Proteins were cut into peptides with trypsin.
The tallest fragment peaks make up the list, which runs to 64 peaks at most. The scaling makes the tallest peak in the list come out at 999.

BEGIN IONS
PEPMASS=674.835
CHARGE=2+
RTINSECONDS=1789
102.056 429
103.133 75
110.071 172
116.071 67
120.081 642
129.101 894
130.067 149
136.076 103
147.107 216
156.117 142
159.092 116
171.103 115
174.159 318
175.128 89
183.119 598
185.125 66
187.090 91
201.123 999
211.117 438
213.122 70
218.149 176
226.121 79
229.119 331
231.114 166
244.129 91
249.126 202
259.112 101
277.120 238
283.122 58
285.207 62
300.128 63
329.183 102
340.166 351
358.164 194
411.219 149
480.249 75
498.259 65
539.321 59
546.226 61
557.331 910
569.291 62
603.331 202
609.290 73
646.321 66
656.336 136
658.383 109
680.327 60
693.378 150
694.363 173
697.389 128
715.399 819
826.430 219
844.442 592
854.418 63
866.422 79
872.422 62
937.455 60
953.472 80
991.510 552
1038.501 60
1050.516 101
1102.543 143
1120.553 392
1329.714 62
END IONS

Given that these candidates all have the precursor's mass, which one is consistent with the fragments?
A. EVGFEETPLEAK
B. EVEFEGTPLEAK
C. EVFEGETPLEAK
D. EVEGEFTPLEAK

B, i.e. EVEFEGTPLEAK. b and y ions matched: 5 for A, 9 for B, 6 for C and 7 for D.

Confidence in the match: almost certain, 99%
Identified fragments: y2 at 218.149; y5 at 557.331; y6 at 658.383; y7 at 715.399; y8 at 844.442; y9 at 991.510; y10 at 1120.553; b2 at 229.119; b3 at 358.164; y1-H2O at 129.101; y3-H2O at 329.183; y5-H2O at 539.321; y7-H2O at 697.389; y8-H2O at 826.430; y10-H2O at 1102.543; a1 at 102.056; a2 at 201.123; internal EF-CO at 249.126; internal EF at 277.120; imm. F at 120.081